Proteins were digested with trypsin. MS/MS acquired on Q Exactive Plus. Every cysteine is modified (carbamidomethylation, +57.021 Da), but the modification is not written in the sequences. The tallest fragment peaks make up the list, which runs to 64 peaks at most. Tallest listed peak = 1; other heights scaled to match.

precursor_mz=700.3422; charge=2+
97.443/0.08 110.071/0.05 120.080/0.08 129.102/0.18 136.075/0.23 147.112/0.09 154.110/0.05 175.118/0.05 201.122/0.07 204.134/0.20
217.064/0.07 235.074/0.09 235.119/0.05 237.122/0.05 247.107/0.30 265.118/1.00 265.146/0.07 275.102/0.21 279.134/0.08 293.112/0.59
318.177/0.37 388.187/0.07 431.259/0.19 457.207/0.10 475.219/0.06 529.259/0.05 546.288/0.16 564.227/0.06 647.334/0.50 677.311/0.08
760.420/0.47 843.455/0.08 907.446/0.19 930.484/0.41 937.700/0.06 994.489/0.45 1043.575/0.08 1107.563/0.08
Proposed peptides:
- EYLSM(+15.99)LTDINGK (0.99)
Modified residues: oxidation on M5 | Precursor error: -0.2 ppm | Matched intensity: 84% | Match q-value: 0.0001 | Precursor neutral mass: 1398.670 Da | Order not shown by the fragments: E1-Y2
Fragment assignments:
- 129.102: y1-H2O
- 136.075: imm(Y)
- 147.112: y1
- 201.122: int(LS)
- 204.134: y2
- 217.064: int(SM(+15.99)-H2O)
- 235.074: int(SM(+15.99))
- 265.118: a2
- 275.102: b2-H2O
- 293.112: b2
- 318.177: y3
- 388.187: b3-H2O
- 431.259: y4
- 475.219: b4-H2O
- 529.259: y5-NH3
- 546.288: y5
- 647.334: y6
- 760.420: y7
- 843.455: y8-CH4SO
- 907.446: y8
- 930.484: y9-CH4SO
- 994.489: y9
- 1043.575: y10-CH4SO
- 1107.563: y10